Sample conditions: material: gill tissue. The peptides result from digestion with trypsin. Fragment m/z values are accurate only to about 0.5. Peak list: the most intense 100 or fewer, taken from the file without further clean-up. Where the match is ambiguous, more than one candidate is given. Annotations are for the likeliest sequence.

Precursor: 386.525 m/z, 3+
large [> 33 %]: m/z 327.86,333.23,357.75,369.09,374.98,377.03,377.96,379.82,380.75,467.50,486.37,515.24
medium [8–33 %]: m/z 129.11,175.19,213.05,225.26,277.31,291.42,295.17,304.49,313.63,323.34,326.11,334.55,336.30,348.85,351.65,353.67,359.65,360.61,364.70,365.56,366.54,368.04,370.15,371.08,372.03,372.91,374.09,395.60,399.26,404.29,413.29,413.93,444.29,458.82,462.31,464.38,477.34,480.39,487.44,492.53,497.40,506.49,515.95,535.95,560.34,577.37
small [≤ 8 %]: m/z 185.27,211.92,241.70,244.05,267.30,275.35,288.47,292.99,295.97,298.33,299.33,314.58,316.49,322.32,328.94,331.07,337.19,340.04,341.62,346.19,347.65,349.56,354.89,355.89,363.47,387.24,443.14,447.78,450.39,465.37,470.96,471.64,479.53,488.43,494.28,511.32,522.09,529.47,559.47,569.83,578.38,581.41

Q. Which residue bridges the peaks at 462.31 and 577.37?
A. The residue mass of aspartate (D) is 115.03, which matches the gap of 115.06.

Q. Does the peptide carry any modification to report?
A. Nope.

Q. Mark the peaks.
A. 333.23 y2 +WK, 462.31 y3 +E, 577.37 y4 +D, 467.50 y7^2 +KEV, 535.95 y8^2 +H, 357.75 y8^3, 225.26 b2 +SH, 581.41 b5 +KEV, 291.42 b5^2, 348.85 b6^2 +D, 413.29 b7^2 +E, 506.49 b8^2 +W, 578.38 y4+i

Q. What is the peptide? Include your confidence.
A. SHKEVDEWK
Confidence: 0.99

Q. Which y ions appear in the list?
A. y2, y3, y4, y7 and y8.

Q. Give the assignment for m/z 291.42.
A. mz=291.42; ion=b5^2; description=the first 5 residues (SHKEV), charge 2+